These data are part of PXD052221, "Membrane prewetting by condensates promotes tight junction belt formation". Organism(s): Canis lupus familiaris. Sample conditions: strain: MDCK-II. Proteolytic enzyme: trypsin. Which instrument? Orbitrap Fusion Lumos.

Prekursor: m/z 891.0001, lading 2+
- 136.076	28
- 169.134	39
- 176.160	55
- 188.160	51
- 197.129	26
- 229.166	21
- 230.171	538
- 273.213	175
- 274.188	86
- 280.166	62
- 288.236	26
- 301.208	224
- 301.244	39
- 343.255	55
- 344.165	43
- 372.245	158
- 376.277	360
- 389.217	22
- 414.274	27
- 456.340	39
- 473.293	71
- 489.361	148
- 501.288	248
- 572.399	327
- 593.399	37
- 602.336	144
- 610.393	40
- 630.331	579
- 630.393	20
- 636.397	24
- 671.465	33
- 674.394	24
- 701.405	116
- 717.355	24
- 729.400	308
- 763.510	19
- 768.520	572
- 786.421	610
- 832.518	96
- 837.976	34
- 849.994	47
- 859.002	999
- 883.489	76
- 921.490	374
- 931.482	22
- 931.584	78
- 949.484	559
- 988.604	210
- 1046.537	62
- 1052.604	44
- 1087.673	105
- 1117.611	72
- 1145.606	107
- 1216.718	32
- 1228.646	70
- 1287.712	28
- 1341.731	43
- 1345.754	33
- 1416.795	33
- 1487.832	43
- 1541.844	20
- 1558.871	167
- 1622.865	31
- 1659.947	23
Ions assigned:
859.002: p-CH4SO^2
786.421: b6
630.331: b4
768.520: y5-CH4SO
949.484: b7
230.171: cleaved tag
921.490: a7
376.277: y1
572.399: y3-CH4SO
729.400: b5
501.288: b3
301.208: b1
988.604: y7-CH4SO
273.213: a1
372.245: b2
489.361: y2
602.336: a4
701.405: a5
1145.606: b9
1087.673: y8-CH4SO
832.518: y5
931.584: y6-CH4SO
1117.611: a9
473.293: a3
1228.646: b10-CH4SO
1046.537: b8
1052.604: y7
344.165: internal PVM[Oxidation]
1341.731: b11-CH4SO
169.134: internal PV-CO
1416.795: y11-CH4SO
671.465: y4-CH4SO
1345.754: y10-CH4SO
1216.718: y9-CH4SO
136.076: immonium Y
197.129: internal PV
636.397: y3
931.482: b7-H2O
Peptide matches:
#1 [TMT6plex]-AAEEVGYPVM[Oxidation]IK[TMT6plex] [99%]
PTMs: a TMT 6/10/11-plex tag on the N-terminus, oxidation on M10 and a TMT 6/10/11-plex tag on K12 | Molecular formula: C75[13C]8H135N15[15N]2O23S | Calculated mass: 1779.9847 Da | Mass error: +0.6 ppm